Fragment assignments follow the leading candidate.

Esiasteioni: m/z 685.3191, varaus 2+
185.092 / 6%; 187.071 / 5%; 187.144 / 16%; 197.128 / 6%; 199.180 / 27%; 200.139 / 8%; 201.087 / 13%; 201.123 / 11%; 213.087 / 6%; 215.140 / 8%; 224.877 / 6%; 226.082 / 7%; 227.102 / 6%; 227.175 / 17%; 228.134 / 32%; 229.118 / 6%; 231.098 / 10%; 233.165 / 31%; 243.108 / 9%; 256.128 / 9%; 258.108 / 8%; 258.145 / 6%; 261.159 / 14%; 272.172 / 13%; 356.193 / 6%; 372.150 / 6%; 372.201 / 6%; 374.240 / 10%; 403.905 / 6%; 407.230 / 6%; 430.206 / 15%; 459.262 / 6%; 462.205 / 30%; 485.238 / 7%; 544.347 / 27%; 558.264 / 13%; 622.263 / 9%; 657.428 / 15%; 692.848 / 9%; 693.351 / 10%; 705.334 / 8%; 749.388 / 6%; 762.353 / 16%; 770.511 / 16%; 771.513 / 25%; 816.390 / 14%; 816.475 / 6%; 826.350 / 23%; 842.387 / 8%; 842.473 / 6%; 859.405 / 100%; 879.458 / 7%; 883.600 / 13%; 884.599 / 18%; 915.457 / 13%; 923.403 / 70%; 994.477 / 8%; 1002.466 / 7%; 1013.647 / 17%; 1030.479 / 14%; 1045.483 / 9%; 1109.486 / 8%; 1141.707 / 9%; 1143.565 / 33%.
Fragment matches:
a_2	233.165
b_2	261.159
y_3-CH4SO	372.201
y_8-CH4SO²⁺	430.206
y_8²⁺	462.205
y_5-CH4SO	558.264
y_5	622.263
y_6-CH4SO	705.334
y_7-CH4SO	762.353
y_7	826.350
y_8-CH4SO	859.405
y_8	923.403
b_9-H2O	1030.479
y_9-CH4SO	1045.483
y_9	1109.486
Shortlist:
1. FLWPGFGENM(ox)R (very likely)
Calculated mass: 1368.6285 Da; Error: -3.5 ppm; Matched intensity: 40%; Backbone bonds with an ion: 4 of 10; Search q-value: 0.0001; Measured neutral mass: 1368.624 Da; Order not shown by the fragments: F1-L2, G5-F6, G7-R11

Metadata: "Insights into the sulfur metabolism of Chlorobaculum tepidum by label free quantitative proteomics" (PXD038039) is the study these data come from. Taxonomy: Chlorobaculum tepidum TLS. Sample details: material: whole cell lysate; time: 20 hours post incubation. Protease used: trypsin. For these spectra the fragmentation method was HCD.